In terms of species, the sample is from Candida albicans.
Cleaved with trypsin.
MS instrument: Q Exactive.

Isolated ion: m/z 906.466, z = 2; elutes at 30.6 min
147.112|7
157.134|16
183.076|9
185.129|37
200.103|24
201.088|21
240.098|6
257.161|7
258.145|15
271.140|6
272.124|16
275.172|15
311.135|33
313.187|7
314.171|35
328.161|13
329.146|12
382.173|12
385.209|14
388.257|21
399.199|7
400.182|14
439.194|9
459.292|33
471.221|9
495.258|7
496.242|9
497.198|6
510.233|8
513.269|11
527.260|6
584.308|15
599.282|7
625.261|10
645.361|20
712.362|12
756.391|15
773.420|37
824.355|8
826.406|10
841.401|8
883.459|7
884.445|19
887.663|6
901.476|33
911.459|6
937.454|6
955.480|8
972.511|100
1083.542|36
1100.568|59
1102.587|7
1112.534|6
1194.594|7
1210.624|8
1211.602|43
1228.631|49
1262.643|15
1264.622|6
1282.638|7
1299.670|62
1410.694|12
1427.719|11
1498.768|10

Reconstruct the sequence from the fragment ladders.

Neutral mass 1810.917 Da (precursor m/z 906.466, 2+).

y series, C-terminal residue first, counted from water plus a proton (19.018):
y1 147.112: +128.094 = K
y2 275.172: +128.060 = Q
y3 388.257: +113.085 = L/I
y4 459.292: +71.035 = A
y5 645.361: +186.069 = E(+57.02)
y6 773.420: +128.059 = Q
y7 901.476: +128.056 = Q
y8 972.511: +71.035 = A
y9 1100.568: +128.057 = Q
y10 1228.631: +128.063 = Q
y11 1299.670: +71.039 = A
y12 1427.719: +128.049 = Q
y13 1498.768: +71.049 = A
Remainder from the last y ion to MH+: 313.16 = residues not identified by this step

b series, N-terminal end first, starting from the mass of a proton (1.007):
b2 185.129: +184.122 = a gap consistent with A + L/I
b3 314.171: +129.042 = E
b4 385.209: +71.038 = A
b5 513.269: +128.060 = Q
b6 584.308: +71.039 = A
b7 712.362: +128.054 = Q
b9 911.459: +199.097 = a gap consistent with A + Q

Sequence with mass gaps: <184.122>EAQAQQAQQE(+57.02)ALQK. Leu and Ile weigh the same, so both are written L.

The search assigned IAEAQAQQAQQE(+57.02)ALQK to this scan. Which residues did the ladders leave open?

184.122 = IA (calculated 184.121)
Its calculated mass is 1810.917 Da, and the precursor gives 1810.917.

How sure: high, 90%
Fragment assignments:
mz,ion
147.112,y1
275.172,y2
388.257,y3
459.292,y4
645.361,y5
773.420,y6
901.476,y7
972.511,y8
1100.568,y9
1228.631,y10
1299.670,y11
1427.719,y12
1498.768,y13
185.129,b2
314.171,b3
385.209,b4
513.269,b5
584.308,b6
712.362,b7
911.459,b9
257.161,y2-18
258.145,y2-17
756.391,y6-17
883.459,y7-18
884.445,y7-17
955.480,y8-17
1083.542,y9-17
1210.624,y10-18
1211.602,y10-17
1282.638,y11-17
1410.694,y12-17
841.401,y15-17^2+
495.258,b5-18
496.242,b5-17
157.134,a2
183.076,AE-18 internal
200.103,AQ internal
201.088,AE internal
271.140,AQA internal
272.124,AEA internal
311.135,EAQ-18 internal
313.187,ALQ internal
328.161,QAQ internal
329.146,EAQ internal
399.199,AQAQ internal
400.182,AEAQ internal